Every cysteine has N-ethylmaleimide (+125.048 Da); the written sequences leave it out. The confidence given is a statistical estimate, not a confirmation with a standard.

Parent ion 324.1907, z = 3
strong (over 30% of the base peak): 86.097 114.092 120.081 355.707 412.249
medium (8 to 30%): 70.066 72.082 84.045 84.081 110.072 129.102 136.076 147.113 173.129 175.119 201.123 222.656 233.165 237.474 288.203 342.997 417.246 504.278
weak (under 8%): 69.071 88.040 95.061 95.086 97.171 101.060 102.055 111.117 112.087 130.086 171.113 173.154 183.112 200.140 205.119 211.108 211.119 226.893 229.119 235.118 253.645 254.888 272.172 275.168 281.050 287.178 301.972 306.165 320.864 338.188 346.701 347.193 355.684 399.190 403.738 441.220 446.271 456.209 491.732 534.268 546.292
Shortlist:
#1 FLHELRR: 70%
#2 IFHERLR: 10%
Observed mass: 969.550 Da
Annotation (first sequence): 84.045 (imm E-H2O) | 86.097 (imm L/I) | 102.055 (imm E) | 110.072 (imm H) | 112.087 (imm R-NH3) | 120.081 (imm F) | 175.119 (y1) | 222.656 (y3(2+)) | 233.165 (a2) | 237.474 (y5(3+)) | 275.168 (y6(3+)) | 287.178 (y4(2+)) | 346.701 (y5-H2O(2+)) | 347.193 (y5-NH3(2+)) | 355.707 (y5(2+)) | 403.738 (y6-NH3(2+)) | 412.249 (y6(2+))

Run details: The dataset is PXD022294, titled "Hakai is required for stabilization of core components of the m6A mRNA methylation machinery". The sample under study is from Drosophila melanogaster. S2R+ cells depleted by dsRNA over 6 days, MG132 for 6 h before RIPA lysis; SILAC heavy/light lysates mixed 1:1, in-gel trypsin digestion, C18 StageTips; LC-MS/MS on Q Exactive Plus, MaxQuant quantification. Sample details: strain: S2R+; material: cells; genotype: control knockdown (lacZ dsRNA). Digestion of the proteins employed trypsin. Peptides were fragmented with HCD and the spectra were recorded on Q Exactive Plus.